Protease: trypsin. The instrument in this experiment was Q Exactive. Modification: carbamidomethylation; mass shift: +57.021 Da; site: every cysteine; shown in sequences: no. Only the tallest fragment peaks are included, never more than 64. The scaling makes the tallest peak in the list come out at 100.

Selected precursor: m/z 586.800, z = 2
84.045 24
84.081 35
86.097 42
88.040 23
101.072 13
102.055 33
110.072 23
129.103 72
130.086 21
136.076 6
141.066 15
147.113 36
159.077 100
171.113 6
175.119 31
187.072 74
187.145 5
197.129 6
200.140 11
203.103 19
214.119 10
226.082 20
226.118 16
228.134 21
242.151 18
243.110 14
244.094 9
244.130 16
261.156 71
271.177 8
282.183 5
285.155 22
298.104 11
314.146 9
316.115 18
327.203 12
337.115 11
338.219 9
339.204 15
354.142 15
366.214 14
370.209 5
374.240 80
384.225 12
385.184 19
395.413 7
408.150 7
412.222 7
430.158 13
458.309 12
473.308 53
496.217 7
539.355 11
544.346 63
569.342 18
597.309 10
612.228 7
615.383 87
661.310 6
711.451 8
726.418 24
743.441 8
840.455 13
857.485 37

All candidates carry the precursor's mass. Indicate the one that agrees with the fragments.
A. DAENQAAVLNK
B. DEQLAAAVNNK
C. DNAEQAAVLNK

Choice A (DAENQAAVLNK).

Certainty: 99%
What each peak is: 147.113 (y1+), 261.156 (y2+), 374.240 (y3+), 473.308 (y4+), 544.346 (y5+), 615.383 (y6+), 743.441 (y7+), 857.485 (y8+), 187.072 (b2+), 316.115 (b3+), 430.158 (b4+), 129.103 (y1-H2O+), 130.086 (y1-NH3+), 244.130 (y2-NH3+), 726.418 (y7-NH3+), 840.455 (y8-NH3+), 298.104 (b3-H2O+), 612.228 (b6-NH3+), 88.040 (a1+), 159.077 (a2+), 171.113 (int AV), 200.140 (int LN-CO), 226.082 (int EN-H2O), 228.134 (int LN), 242.151 (int AAV), 243.110 (int NQ), 244.094 (int EN), 314.146 (int NQA), 327.203 (int VLN), 370.209 (int QAAV), 385.184 (int NQAA), 84.045 (Imm-E-H2O), 84.081 (Imm-K-NH3), 86.097 (Imm-L/I), 101.072 (Imm-Q), 102.055 (Imm-E)